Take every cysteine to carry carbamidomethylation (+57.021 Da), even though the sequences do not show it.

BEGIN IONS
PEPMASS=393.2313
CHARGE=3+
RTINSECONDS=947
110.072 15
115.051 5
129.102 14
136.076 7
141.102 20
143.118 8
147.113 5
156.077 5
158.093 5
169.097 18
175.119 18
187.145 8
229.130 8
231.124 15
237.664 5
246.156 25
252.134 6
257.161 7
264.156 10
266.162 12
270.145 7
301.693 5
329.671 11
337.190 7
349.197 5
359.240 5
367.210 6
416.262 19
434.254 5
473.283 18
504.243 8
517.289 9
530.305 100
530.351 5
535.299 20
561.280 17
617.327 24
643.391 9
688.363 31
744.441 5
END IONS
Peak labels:
y1 175.119
y2 246.156
y3 359.240
y4 416.262
y5 473.283
y6 530.305
y7 643.391
y8 744.441
b2 266.162
b4 434.254
b5 535.299
y1-NH3 158.093
y2-NH3 229.130
b5-H2O 517.289
GG internal 115.051
PA-CO internal 141.102
PA internal 169.097
PAT-H2O internal 252.134
PAT internal 270.145
Imm-H 110.072
Best candidate: KHPATIGGGIAR
Est. probability: 0.99
Modifications: none; Formula: C51H88N18O14; Calculated mass: 1176.6727 Da; Mass error: -0.6 ppm; Intensity explained: 62%; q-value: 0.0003; Source protein: Probable diacyglycerol O-acyltransferase tgs2 (tgs2, P9WKC7); Organism: Mycobacterium tuberculosis

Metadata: The study's record names Homo sapiens and Mycobacterium tuberculosis H37Rv. EBC lyophilised; 35 µg protein in 5% SDS, TCEP/chloroacetamide, S-Trap trypsin digestion; nanoLC C18 50 cm, 60 min gradient, Q Exactive HF-X DDA top12 HCD; Mascot search against human and M. tuberculosis H37Rv. Digestion: trypsin. Acquired on Q Exactive HF-X.